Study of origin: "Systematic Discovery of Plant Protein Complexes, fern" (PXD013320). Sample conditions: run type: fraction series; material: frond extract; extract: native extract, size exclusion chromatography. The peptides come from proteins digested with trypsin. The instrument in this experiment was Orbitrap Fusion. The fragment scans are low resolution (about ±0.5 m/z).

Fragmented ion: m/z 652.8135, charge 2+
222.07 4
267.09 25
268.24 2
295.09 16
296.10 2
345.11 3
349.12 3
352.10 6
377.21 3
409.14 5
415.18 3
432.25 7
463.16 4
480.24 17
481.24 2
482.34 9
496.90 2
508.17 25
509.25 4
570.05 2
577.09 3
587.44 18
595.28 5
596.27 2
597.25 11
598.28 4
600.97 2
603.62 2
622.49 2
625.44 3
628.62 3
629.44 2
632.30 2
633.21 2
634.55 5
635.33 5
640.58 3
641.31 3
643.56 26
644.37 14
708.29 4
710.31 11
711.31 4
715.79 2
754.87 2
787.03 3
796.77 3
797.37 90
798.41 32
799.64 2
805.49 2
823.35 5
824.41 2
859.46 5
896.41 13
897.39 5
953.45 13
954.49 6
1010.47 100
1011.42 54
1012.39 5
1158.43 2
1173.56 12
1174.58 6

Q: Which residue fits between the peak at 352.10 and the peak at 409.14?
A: Difference 57.04, in line with glycine (G) (residue mass 57.02).

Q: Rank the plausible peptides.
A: MYGGVSLDSFTK (almost certain, 99%)

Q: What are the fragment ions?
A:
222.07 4 unknown
267.09 25 a2
268.24 2 unknown
295.09 16 b2
296.10 2 unknown
345.11 3 unknown
349.12 3 unknown
352.10 6 b3
377.21 3 y3-18
409.14 5 b4
415.18 3 unknown
432.25 7 unknown
463.16 4 unknown
480.24 17 a5
481.24 2 unknown
482.34 9 y4
496.90 2 unknown
508.17 25 b5
509.25 4 b5 M+1
570.05 2 unknown
577.09 3 unknown
587.44 18 y11(2+)
595.28 5 b6
596.27 2 b6 M+1
597.25 11 y5
598.28 4 y5 M+1
600.97 2 unknown
603.62 2 unknown
622.49 2 unknown
625.44 3 unknown
628.62 3 unknown
629.44 2 unknown
632.30 2 unknown
633.21 2 unknown
634.55 5 unknown
635.33 5 unknown
640.58 3 unknown
641.31 3 unknown
643.56 26 p-18(2+)
644.37 14 unknown
708.29 4 b7
710.31 11 y6
711.31 4 y6 M+1
715.79 2 unknown
754.87 2 unknown
787.03 3 unknown
796.77 3 unknown
797.37 90 y7
798.41 32 y7 M+1
799.64 2 unknown
805.49 2 unknown
823.35 5 b8
824.41 2 b8 M+1
859.46 5 unknown
896.41 13 y8
897.39 5 y8 M+1
953.45 13 y9
954.49 6 y9 M+1
1010.47 100 y10
1011.42 54 y10 M+1
1012.39 5 unknown
1158.43 2 b11
1173.56 12 y11
1174.58 6 y11 M+1

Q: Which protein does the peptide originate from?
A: histidinol dehydrogenase (KP509_29G061700, A0A8T2R976), residues 445 to 456.